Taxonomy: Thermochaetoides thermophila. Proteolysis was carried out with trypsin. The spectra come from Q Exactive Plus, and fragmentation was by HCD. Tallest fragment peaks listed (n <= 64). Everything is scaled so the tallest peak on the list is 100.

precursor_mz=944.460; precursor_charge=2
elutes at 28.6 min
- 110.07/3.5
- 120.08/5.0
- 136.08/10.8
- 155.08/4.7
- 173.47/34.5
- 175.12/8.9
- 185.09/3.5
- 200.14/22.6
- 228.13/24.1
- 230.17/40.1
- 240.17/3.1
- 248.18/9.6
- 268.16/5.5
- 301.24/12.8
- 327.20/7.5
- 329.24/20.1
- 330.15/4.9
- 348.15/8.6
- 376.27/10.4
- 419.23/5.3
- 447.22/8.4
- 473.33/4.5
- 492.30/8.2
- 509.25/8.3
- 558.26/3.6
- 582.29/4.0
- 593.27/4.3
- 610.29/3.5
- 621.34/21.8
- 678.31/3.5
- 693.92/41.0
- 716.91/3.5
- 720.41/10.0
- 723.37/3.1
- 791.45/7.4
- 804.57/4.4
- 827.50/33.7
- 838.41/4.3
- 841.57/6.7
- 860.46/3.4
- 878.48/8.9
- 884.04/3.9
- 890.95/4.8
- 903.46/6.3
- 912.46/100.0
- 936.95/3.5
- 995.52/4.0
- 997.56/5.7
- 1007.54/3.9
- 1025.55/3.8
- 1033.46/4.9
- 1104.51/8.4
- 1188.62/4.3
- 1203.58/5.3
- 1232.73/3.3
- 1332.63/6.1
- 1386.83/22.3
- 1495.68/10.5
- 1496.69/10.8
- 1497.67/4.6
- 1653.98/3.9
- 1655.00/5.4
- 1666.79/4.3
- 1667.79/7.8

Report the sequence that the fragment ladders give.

The uncharged mass of the precursor at m/z 944.460 (2+) is 1886.905 Da.

Reading the b ions from the N-terminus, with a proton (1.007) as the start:
b1 329.24: +328.23 = V with the terminal +229.16
b2 492.30: +163.06 = Y
b3 621.34: +129.04 = E
b4 720.41: +99.07 = V
b5 791.45: +71.04 = A
b6 878.48: +87.03 = S
b7 1025.55: +147.07 = F
b8 1188.62: +163.07 = Y
MH+ less water exceeds the last b ion by 681.28, corresponding to an open gap

From these steps alone: (+229.16)-VYEVASFY(681.28 Da).

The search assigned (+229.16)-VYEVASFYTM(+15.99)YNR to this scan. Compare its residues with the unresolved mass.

The gap of 681.28 is TM(+15.99)YNR, calculated 681.290.
Calculated mass 1886.908 Da; observed 1886.905 Da.

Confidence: confident, 99%
Annotation:
  120.08 F immonium
  136.08 Y immonium
  175.12 y1
  230.17 tag ion
  301.24 a1
  329.24 b1
  492.30 b2
  621.34 b3
  720.41 b4
  791.45 b5
  860.46 b6-H2O
  878.48 b6
  912.46 precursor-CH4SO++
  997.56 a7
  1007.54 b7-H2O
  1025.55 b7
  1104.51 y9-CH4SO
  1188.62 b8
  1203.58 y10-CH4SO
  1332.63 y11-CH4SO
  1495.68 y12-CH4SO
  1496.69 y12-CH4SO isotope